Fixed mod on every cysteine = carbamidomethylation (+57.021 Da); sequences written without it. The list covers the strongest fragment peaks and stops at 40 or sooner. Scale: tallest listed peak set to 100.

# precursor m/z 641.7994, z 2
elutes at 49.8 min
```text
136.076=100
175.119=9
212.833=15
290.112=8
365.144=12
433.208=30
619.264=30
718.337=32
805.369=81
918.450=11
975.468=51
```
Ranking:
  SGYGLSVADEER (very high)
PTMs: none; Mass error: +0.4 ppm; Source protein: Imidazolonepropionase (hutI, A0ACD4B7A1); Residues: 133-144; Order not shown by the fragments: S1-Y3, A8-D9
Peak labels: imm Y = 136.076, y1 = 175.119, b3-H2O = 290.112, b4 = 365.144, y3 = 433.208, y5 = 619.264, y6 = 718.337, y7 = 805.369, y8 = 918.450, y9 = 975.468

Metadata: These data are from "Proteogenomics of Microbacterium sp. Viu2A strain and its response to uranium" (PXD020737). The sample comes from Microbacterium sp. Experimental condition: strain: Viu2A. enzyme=trypsin. These spectra were measured on Q Exactive HF.